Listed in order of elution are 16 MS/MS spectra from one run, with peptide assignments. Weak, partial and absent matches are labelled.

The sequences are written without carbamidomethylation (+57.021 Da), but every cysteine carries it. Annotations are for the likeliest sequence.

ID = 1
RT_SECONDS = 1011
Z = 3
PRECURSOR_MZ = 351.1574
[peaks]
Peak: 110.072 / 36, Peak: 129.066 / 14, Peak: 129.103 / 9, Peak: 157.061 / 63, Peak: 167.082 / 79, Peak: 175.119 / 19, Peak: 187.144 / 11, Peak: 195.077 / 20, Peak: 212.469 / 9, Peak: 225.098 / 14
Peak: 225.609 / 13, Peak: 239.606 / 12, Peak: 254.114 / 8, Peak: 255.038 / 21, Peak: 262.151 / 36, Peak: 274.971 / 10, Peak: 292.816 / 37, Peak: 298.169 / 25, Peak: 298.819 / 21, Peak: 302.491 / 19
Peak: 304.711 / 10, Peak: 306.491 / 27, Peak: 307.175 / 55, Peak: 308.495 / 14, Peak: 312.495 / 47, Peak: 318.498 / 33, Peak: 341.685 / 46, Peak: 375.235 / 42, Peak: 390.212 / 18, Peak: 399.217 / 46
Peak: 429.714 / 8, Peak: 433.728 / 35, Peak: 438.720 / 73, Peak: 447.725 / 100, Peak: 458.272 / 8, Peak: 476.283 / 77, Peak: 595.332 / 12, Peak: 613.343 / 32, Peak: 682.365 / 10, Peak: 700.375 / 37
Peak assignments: 175.119: y1 | 262.151: y2 | 375.235: y3 | 476.283: y4 | 613.343: y5 | 307.175: y5^2 | 700.375: y6 | 399.217: y7^2 | 255.038: b2 | 458.272: y4-H2O | 595.332: y5-H2O | 298.169: y5-H2O^2 | 682.365: y6-H2O | 341.685: y6-H2O^2 | 390.212: y7-H2O^2 | 433.728: y8-H3PO4^2 | 157.061: b2-H3PO4 | 254.114: b3-H3PO4 | 239.606: b5-H3PO4^2 | 318.498: parent-H3PO4^3 | 225.098: internal-SH | 110.072: immonium H
Top candidate: SS[Phospho]PSHTISR (high, 90%) or S[Phospho]SPSHTISR (very low, 5%)
These differ only in where the modification sits.
Bond coverage: 7 of 8; Taxon: Homo sapiens

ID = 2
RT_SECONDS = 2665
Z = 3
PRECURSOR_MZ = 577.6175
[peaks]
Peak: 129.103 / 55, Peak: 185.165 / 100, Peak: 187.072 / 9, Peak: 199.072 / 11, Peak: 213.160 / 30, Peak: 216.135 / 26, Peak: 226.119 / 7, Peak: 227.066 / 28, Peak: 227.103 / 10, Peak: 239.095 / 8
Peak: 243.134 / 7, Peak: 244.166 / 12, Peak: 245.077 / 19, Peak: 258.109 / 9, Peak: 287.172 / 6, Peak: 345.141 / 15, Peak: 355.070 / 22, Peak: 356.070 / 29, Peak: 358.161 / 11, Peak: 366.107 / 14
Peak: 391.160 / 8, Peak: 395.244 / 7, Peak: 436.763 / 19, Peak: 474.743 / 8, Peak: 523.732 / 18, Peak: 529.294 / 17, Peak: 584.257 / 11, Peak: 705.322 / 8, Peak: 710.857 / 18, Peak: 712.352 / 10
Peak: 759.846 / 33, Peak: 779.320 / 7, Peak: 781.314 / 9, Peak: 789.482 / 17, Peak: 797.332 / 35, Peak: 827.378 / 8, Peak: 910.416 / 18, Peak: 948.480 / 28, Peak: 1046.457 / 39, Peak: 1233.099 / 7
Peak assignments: 244.166: y2 | 781.314: y7 | 391.160: y7^2 | 1046.457: y10 | 523.732: y10^2 | 759.846: y15^2 | 213.160: b2 | 129.103: y1-H2O | 948.480: y10-H3PO4 | 474.743: y10-H3PO4^2 | 710.857: y15-H3PO4^2 | 185.165: a2 | 187.072: internal-GE | 216.135: internal-SK | 258.109: internal-GEA | 287.172: internal-ASK | 345.141: internal-GEAS
Top candidate: LVGEASKPPAPSEGS[Phospho]PK (moderate, 70%) or LVGEASKPPAPS[Phospho]EGSPK (very low, 15%)
These differ only in where the modification sits.
Taxon: Homo sapiens

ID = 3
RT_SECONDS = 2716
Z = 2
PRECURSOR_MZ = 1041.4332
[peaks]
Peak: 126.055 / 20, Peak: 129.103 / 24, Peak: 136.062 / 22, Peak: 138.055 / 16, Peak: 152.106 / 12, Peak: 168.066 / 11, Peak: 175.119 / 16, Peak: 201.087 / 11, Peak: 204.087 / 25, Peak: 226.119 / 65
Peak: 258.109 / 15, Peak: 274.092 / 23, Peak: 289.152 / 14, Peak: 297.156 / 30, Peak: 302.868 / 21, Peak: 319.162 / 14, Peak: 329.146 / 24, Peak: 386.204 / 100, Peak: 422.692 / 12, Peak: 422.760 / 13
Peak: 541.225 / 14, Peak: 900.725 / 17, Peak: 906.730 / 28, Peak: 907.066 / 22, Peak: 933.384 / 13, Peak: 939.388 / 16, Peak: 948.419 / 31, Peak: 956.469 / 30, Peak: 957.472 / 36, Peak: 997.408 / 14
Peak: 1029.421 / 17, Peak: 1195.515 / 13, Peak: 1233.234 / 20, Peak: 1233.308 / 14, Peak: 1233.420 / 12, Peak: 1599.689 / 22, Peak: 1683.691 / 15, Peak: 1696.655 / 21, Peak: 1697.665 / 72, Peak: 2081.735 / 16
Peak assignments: 289.152: y3 | 386.204: y4 | 956.469: y9 | 201.087: b2 | 258.109: b3 | 329.146: b4 | 1696.655: b16 | 997.408: y19-NH3^2 | 297.156: internal-PQA | 957.472: y9 isotope
Top candidate: AEGAATEEEGT[Phospho]PKESEPQAA (moderate, 80%) or AEGAAT[Phospho]EEEGTPKESEPQAA (very low, 5%)
These differ only in where the modification sits.
Taxon: Homo sapiens

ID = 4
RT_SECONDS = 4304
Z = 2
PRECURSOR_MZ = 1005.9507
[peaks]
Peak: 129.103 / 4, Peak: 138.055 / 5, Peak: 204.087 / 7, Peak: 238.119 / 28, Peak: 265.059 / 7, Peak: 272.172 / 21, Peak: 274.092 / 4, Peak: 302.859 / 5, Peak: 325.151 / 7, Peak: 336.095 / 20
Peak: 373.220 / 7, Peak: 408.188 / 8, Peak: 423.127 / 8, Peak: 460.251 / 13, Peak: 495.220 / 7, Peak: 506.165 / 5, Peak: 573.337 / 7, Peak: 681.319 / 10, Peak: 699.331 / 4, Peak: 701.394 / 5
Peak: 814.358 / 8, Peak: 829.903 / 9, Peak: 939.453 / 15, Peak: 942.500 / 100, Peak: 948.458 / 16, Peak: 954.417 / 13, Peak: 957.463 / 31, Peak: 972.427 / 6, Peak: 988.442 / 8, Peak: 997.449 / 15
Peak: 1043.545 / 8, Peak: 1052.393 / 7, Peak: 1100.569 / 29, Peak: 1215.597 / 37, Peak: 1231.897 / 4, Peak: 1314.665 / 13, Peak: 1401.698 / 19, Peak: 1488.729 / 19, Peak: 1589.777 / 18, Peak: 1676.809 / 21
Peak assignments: 272.172: y2 | 373.220: y3 | 460.251: y4 | 573.337: y5 | 701.394: y6 | 942.500: y9 | 1043.545: y10 | 1100.569: y11 | 265.059: b2 | 336.095: b3 | 423.127: b4 | 829.903: y17-NH3^2 | 238.119: b3-H3PO4 | 325.151: b4-H3PO4 | 506.165: b5-H2O | 699.331: b8-H3PO4 | 1052.393: b11-NH3 | 997.449: parent-NH3^2
Top candidate: S[Phospho]PASTSSVNGTPGSQLSTPR (high, 90%)
Bond coverage: 11 of 19; Taxon: Homo sapiens

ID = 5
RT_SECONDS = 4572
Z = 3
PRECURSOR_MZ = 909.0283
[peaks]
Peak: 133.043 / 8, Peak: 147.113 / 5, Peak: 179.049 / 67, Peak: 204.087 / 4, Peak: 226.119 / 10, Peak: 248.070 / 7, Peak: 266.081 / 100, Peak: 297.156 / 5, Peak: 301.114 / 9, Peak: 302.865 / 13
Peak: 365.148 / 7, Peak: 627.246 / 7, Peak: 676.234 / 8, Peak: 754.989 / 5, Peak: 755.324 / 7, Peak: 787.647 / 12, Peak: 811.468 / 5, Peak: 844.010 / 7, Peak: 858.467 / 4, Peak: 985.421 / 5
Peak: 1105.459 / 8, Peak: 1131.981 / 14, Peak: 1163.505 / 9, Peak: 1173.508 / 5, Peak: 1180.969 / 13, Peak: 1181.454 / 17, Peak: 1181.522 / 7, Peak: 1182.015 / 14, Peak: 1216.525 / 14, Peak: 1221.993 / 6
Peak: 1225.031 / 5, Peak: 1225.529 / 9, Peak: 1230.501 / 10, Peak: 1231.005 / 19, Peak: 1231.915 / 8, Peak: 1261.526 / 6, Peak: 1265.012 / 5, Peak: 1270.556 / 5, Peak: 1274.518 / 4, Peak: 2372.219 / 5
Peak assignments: 179.049: y1 | 266.081: y2 | 365.148: y3 | 1261.526: y11 | 226.119: b2 | 297.156: b3 | 676.234: b12^2 | 1180.969: b21^2 | 1230.501: b22^2 | 248.070: y2-H2O | 627.246: b12-H3PO4^2 | 1131.981: b21-H3PO4^2 | 1181.522: b22-H3PO4^2 | 1221.993: b22-NH3^2 | 1225.031: b23-H3PO4^2 | 1265.012: b23-H2O^2 | 133.043: immonium C(cam) | 1182.015: b22-H3PO4^2 isotope | 1225.529: b23-H3PO4^2 isotope | 1231.005: b22^2 isotope
Top candidate: PQACTHS[Phospho]ESSEGLGQVNHTMEVSC (very low, 35%) or PQACT[Phospho]HSESSEGLGQVNHTMEVSC (very low, 20%) or PQACTHSESS[Phospho]EGLGQVNHTMEVSC (very low, 15%) or PQACTHSES[Phospho]SEGLGQVNHTMEVSC (very low, 15%)
These differ only in where the modification sits.
Taxon: Homo sapiens

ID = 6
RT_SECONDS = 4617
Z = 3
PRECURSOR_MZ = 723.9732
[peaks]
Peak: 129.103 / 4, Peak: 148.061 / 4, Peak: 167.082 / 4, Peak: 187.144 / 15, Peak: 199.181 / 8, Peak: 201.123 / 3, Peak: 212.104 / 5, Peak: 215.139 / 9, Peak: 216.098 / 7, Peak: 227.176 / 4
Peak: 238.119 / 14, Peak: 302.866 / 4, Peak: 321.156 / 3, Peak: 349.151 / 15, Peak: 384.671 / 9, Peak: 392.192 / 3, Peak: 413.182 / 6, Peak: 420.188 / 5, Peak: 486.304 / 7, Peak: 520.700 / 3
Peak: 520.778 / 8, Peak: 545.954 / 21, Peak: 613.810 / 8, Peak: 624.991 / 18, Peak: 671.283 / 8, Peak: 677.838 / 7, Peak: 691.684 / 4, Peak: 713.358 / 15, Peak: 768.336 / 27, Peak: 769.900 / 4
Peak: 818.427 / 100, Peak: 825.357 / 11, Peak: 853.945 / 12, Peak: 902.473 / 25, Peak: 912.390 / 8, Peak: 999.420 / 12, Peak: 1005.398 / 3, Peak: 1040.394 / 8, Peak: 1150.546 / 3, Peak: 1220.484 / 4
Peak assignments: 148.061: y1 | 671.283: y6 | 768.336: y7 | 384.671: y7^2 | 825.357: y8 | 413.182: y8^2 | 912.390: y9 | 999.420: y10 | 215.139: b2 | 1040.394: b10-H2O | 187.144: a2
Top candidate: TLSQSSES[Phospho]GTLSSGPPGHTME (very low, 25%) or TLSQSS[Phospho]ESGTLSSGPPGHTME (very low, 20%) or TLSQS[Phospho]SESGTLSSGPPGHTME (very low, 20%) or TLS[Phospho]QSSESGTLSSGPPGHTME (very low, 20%)
These differ only in where the modification sits.
Taxon: Homo sapiens

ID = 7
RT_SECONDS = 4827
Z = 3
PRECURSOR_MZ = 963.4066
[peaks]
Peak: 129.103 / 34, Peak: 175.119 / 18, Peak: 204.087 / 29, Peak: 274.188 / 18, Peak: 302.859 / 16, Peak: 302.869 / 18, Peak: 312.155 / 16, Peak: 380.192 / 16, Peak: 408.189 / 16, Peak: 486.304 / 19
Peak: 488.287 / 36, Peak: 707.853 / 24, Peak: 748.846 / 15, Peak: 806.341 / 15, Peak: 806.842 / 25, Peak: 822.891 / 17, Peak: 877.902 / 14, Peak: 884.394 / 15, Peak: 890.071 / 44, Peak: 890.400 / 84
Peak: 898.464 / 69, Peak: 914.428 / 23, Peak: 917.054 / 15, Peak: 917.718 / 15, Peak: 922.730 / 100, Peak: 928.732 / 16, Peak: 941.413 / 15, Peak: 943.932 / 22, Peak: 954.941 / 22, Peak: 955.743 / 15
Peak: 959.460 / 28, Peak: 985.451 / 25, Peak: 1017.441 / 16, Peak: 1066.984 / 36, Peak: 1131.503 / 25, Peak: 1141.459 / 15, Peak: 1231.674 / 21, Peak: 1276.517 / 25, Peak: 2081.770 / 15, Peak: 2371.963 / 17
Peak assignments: 175.119: y1 | 274.188: y2 | 959.460: y8 | 806.341: y14^2 | 204.087: b4^2 | 1017.441: b11 | 1276.517: b14 | 806.842: y14^2 isotope
Top candidate: HPGDEAANGPASGDPVDSSS[Phospho]PEDACIVR at M+1 (very low, 35%) or HPGDEAANGPASGDPVDSS[Phospho]SPEDACIVR at M+1 (very low, 10%) or HPGDEAANGPASGDPVDS[Phospho]SSPEDACIVR at M+1 (very low, 10%)
These differ only in where the modification sits.

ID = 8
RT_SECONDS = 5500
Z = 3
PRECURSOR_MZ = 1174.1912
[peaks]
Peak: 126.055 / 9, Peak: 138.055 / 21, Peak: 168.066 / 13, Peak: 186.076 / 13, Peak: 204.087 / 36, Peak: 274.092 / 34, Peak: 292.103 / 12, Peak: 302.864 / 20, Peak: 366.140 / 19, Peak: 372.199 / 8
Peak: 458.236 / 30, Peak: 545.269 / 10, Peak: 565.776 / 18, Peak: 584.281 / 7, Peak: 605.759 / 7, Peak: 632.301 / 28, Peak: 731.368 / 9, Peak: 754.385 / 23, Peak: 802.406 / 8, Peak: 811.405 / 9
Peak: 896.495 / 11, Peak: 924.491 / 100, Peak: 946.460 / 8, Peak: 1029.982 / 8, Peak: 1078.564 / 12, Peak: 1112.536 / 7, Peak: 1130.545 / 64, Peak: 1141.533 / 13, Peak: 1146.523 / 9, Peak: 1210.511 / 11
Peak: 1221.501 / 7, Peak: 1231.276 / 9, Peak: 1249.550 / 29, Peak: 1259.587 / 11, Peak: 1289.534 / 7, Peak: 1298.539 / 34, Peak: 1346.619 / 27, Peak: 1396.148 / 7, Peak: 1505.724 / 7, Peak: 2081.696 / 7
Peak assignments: 458.236: y4 | 545.269: y5 | 632.301: y6 | 731.368: y7 | 802.406: y8 | 946.460: y10 | 1130.545: y12 | 565.776: y12^2 | 1259.587: y13 | 1346.619: y14 | 1221.501: y25^2 | 1298.539: y27^2 | 372.199: b4 | 584.281: b6 | 754.385: b8 | 811.405: b9 | 924.491: b10 | 1078.564: b12 | 1505.724: b17 | 1112.536: y12-H2O | 1249.550: y27-H3PO4^2 | 1289.534: y27-H2O^2 | 1146.523: b25-H3PO4^2 | 896.495: a10
Top candidate: SAGRPDAVGLPGPGGSEDTAS[Phospho]DVSEPSGSAVSSPGER at M+1 (low, 50%) or SAGRPDAVGLPGPGGSEDT[Phospho]ASDVSEPSGSAVSSPGER at M+1 (very low, 25%) or SAGRPDAVGLPGPGGS[Phospho]EDTASDVSEPSGSAVSSPGER at M+1 (very low, 15%)
These differ only in where the modification sits.
Taxon: Homo sapiens

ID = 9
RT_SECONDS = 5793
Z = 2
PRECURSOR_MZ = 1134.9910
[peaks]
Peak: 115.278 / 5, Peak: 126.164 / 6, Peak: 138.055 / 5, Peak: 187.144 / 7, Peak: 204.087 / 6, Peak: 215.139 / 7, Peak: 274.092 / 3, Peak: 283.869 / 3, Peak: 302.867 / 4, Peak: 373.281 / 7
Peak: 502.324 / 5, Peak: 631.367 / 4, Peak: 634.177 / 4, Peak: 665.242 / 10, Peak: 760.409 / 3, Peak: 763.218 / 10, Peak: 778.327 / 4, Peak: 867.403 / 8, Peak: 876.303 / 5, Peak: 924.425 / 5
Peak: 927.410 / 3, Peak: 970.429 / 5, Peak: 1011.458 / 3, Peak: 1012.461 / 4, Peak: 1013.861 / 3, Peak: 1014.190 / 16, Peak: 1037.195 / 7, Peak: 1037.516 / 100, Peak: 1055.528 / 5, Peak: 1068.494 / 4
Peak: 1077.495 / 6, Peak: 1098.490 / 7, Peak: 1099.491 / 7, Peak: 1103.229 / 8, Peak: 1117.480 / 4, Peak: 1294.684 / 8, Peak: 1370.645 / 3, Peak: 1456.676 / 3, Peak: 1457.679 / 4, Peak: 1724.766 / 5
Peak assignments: 867.403: y8 | 924.425: y9 | 1011.458: y10 | 1098.490: y11 | 1456.676: y15 | 215.139: b2 | 187.144: a2 | 1012.461: y10 isotope | 1099.491: y11 isotope | 1457.679: y15 isotope
Top candidate: TLSQSS[Phospho]ESGTLSSGPPGHTMEV (very low, 30%) or TLS[Phospho]QSSESGTLSSGPPGHTMEV (very low, 25%) or TLSQS[Phospho]SESGTLSSGPPGHTMEV (very low, 25%)
These differ only in where the modification sits.

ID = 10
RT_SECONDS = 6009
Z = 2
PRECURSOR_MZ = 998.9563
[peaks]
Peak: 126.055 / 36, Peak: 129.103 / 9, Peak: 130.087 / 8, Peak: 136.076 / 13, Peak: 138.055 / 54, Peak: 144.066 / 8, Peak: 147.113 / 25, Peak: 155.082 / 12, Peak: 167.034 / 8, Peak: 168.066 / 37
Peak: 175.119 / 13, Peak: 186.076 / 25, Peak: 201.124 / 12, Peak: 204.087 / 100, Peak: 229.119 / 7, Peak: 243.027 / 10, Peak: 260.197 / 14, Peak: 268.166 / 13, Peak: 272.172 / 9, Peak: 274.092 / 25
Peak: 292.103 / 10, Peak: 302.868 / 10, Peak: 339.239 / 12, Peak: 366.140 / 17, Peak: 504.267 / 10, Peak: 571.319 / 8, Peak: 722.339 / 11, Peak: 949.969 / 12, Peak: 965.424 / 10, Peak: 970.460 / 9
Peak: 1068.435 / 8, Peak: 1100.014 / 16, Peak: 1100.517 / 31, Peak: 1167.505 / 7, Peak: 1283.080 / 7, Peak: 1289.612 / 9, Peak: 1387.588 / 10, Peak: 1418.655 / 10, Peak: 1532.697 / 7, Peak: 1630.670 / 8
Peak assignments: 175.119: y1 | 571.319: y5 | 1068.435: y9 | 1167.505: y10 | 1387.588: y12 | 1630.670: y14 | 155.082: b2 | 268.166: b3 | 1289.612: y12-H3PO4 | 1418.655: y13-H3PO4 | 1532.697: y14-H3PO4 | 949.969: parent-H3PO4^2 | 136.076: immonium Y
Top candidate: GPIVNEGYVNTDS[Phospho]GPELR (moderate, 70%) or GPIVNEGYVNT[Phospho]DSGPELR (very low, 25%)
These differ only in where the modification sits.
Taxon: Homo sapiens

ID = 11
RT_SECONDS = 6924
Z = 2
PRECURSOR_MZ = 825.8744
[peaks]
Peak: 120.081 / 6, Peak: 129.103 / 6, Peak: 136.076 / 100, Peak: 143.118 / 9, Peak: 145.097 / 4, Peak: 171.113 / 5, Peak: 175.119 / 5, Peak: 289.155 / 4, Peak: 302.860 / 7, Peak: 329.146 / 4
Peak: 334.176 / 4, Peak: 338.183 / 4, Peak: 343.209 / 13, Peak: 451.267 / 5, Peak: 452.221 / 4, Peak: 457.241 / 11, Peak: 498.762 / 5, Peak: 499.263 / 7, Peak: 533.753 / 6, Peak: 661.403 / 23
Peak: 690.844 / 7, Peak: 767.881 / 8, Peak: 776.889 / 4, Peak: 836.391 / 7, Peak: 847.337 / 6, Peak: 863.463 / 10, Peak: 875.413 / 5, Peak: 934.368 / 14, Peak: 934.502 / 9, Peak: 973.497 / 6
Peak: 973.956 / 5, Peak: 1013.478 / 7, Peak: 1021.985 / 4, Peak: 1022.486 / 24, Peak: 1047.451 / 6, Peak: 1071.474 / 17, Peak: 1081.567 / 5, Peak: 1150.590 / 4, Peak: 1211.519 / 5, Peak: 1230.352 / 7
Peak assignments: 175.119: y1 | 338.183: y2 | 451.267: y3 | 661.403: y5 | 863.463: y7 | 934.502: y8 | 1081.567: y9 | 1150.590: y10-H3PO4 | 690.844: y12-H3PO4^2 | 145.097: a2 | 776.889: parent-H3PO4^2 | 120.081: immonium F | 136.076: immonium Y
Top candidate: TATES[Phospho]FASDPILYR (moderate, 80%) or TAT[Phospho]ESFASDPILYR (very low, 15%)
These differ only in where the modification sits.
Taxon: Homo sapiens

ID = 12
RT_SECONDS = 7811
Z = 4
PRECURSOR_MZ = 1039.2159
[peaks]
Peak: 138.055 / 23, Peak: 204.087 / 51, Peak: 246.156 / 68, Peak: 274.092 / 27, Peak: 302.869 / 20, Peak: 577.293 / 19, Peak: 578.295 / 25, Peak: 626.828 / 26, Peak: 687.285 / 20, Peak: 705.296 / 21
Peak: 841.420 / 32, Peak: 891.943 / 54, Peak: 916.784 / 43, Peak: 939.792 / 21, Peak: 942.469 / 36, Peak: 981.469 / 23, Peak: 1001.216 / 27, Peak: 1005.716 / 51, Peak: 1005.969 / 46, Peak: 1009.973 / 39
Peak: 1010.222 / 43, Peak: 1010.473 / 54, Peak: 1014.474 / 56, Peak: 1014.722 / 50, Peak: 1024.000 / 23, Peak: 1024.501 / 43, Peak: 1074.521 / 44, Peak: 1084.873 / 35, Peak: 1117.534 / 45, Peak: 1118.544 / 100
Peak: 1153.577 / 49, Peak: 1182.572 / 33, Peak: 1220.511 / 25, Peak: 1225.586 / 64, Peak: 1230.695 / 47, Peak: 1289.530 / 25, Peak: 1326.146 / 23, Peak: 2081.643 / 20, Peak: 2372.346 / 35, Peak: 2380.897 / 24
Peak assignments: 246.156: y2 | 1153.577: y10 | 577.293: y10^2 | 626.828: y11^2 | 841.420: y16^2 | 891.943: y17^2 | 942.469: y18^2 | 1024.000: y19^2 | 1074.521: y20^2 | 1225.586: y23^2 | 705.296: b7-H3PO4 | 1220.511: b11-H2O | 1024.501: y19^2 isotope
Top candidate: EPSGNHT[Phospho]PPQLS[Phospho]PSLSQSTYTTGGSLDVPHIIM[Oxidation]QGDAR at M+2 (low, 45%) or EPS[Phospho]GNHTPPQLS[Phospho]PSLSQSTYTTGGSLDVPHIIM[Oxidation]QGDAR at M+2 (very low, 20%) or EPSGNHT[Phospho]PPQLSPS[Phospho]LSQSTYTTGGSLDVPHIIM[Oxidation]QGDAR at M+2 (very low, 10%)
These differ only in where the modification sits.

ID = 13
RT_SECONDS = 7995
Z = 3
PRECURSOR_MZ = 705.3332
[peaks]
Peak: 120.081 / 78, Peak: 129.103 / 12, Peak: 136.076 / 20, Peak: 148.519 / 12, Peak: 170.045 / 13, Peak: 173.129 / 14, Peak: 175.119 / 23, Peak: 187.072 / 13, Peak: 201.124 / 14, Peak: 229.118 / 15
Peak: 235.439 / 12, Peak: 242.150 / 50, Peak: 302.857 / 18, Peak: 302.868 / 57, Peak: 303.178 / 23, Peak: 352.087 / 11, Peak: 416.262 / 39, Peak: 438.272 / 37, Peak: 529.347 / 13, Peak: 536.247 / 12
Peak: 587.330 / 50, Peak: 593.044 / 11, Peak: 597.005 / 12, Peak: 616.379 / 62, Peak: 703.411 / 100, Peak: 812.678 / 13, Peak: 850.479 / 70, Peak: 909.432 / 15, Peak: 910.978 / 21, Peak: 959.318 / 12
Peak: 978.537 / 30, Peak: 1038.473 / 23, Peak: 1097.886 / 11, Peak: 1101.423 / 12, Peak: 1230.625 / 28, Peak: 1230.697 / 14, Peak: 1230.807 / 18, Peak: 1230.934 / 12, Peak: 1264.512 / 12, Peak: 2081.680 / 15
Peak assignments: 175.119: y1 | 303.178: y2 | 416.262: y3 | 529.347: y4 | 616.379: y5 | 703.411: y6 | 850.479: y7 | 978.537: y8 | 242.150: b2 | 536.247: b4 | 1264.512: b11 | 438.272: b4-H3PO4 | 909.432: b9-H3PO4 | 1038.473: b10-H3PO4 | 173.129: internal-SL-CO | 187.072: internal-GE | 201.124: internal-SL | 120.081: immonium F
Top candidate: LQIT[Phospho]PDSN[Deamidated]GEQFSSLIQR (high, 90%)
Bond coverage: 10 of 17; Taxon: Homo sapiens

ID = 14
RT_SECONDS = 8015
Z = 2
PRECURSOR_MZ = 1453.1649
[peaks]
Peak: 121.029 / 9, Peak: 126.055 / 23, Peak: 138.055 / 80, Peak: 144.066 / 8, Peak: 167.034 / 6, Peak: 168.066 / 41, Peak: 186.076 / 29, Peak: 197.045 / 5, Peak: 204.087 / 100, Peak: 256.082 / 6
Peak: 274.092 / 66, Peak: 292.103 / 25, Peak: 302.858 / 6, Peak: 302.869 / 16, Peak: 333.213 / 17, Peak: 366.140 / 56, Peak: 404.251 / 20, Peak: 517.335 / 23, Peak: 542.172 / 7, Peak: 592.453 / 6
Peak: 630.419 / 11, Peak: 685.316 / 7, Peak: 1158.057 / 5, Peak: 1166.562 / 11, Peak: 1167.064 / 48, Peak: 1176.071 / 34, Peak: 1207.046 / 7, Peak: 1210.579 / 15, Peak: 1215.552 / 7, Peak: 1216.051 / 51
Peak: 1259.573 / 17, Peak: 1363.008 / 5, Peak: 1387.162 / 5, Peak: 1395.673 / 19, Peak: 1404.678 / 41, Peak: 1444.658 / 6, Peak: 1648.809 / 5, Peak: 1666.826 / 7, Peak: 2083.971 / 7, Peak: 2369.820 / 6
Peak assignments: 333.213: y3 | 404.251: y4 | 517.335: y5 | 630.419: y6 | 1215.552: y24^2 | 1166.562: y24-H3PO4^2 | 1207.046: y24-NH3^2 | 1444.658: parent-NH3^2
Top candidate: TSSLSPGLNT[Phospho]SN[Deamidated]GDGSETETTSAILASVK (very low, 30%) or TSSLSPGLNTSNGDGSETETTS[Phospho]AILASVK at M+1 (very low, 10%) or TSSLSPGLN[Deamidated]T[Phospho]SNGDGSETETTSAILASVK (very low, 5%)

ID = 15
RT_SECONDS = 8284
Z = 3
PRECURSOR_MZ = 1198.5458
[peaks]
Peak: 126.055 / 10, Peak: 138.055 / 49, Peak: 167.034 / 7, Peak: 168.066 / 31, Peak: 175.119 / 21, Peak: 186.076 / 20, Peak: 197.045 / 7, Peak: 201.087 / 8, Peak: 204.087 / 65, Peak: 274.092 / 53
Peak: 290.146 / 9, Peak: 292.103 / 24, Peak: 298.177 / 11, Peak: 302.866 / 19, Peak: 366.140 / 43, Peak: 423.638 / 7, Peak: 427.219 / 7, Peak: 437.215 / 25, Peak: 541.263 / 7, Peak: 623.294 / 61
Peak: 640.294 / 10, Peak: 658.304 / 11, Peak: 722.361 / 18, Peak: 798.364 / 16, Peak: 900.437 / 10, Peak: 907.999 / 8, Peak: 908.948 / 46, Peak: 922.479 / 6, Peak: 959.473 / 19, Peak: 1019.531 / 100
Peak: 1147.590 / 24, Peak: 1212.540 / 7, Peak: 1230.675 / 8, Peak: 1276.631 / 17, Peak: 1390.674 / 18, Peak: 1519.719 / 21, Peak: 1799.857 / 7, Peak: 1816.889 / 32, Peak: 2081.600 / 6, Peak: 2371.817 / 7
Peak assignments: 175.119: y1 | 290.146: y2 | 437.215: y3 | 623.294: y4 | 722.361: y5 | 922.479: y7 | 1019.531: y8 | 1147.590: y9 | 1276.631: y10 | 1390.674: y11 | 1519.719: y12 | 1816.889: y15 | 908.948: y15^2 | 959.473: y16^2 | 201.087: b2 | 1799.857: y15-NH3 | 900.437: y15-NH3^2 | 658.304: b7-H2O | 298.177: internal-PTV | 427.219: internal-PTVE | 541.263: internal-PTVEN
Top candidate: AESTSSIS[Phospho]STN[Deamidated]SLSAATTPTVENEQPSLVWFDR (very low, 20%) or AESTS[Phospho]SISSTNSLSAATTPTVENEQPSLVWFDR at M+1 (very low, 15%) or AES[Phospho]TSSISSTNSLSAATTPTVENEQPSLVWFDR at M+1 (very low, 10%) or AESTSS[Phospho]ISSTNSLSAATTPTVENEQPSLVWFDR at M+1 (very low, 10%)

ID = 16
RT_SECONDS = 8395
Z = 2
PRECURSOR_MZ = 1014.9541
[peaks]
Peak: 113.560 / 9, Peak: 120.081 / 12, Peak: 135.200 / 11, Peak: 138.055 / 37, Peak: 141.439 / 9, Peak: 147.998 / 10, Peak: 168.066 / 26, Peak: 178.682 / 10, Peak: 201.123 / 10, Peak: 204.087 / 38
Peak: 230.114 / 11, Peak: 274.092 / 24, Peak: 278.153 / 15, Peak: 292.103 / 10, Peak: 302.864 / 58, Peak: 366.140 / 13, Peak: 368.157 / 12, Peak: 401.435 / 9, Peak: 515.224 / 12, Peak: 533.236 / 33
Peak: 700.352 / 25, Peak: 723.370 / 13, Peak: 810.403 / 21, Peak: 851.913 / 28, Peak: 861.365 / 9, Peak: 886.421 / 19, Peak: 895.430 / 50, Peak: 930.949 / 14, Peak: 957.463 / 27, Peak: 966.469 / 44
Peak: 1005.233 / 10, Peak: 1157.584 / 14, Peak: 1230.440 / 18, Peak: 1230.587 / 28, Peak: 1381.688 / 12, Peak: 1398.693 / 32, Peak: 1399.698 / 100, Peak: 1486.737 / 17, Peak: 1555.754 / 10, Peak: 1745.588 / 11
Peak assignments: 278.153: y2 | 723.370: y7 | 810.403: y8 | 957.463: y9 | 1157.584: y11 | 1398.693: y14 | 230.114: b3 | 533.236: b6-H3PO4 | 861.365: b10-H3PO4 | 120.081: immonium F
Top candidate: AASFSS[Phospho]PGSSLFSSLSSAMK (moderate, 65%) or AASFS[Phospho]SPGSSLFSSLSSAMK (very low, 25%)
These differ only in where the modification sits.
Taxon: Homo sapiens

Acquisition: Sample species: Homo sapiens. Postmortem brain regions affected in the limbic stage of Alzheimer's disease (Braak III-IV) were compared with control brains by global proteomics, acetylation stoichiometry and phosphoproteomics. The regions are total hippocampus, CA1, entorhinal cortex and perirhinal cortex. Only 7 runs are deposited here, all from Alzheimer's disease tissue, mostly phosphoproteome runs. The sample: material: brain tissue, entorhinal cortex; clinical group: Alzheimer's disease (Braak stage III-IV); extract: Fe(III)-IMAC phosphopeptide enrichment. Protease for the digest: trypsin. Tandem mass spectra were obtained on Q Exactive HF by means of HCD fragmentation.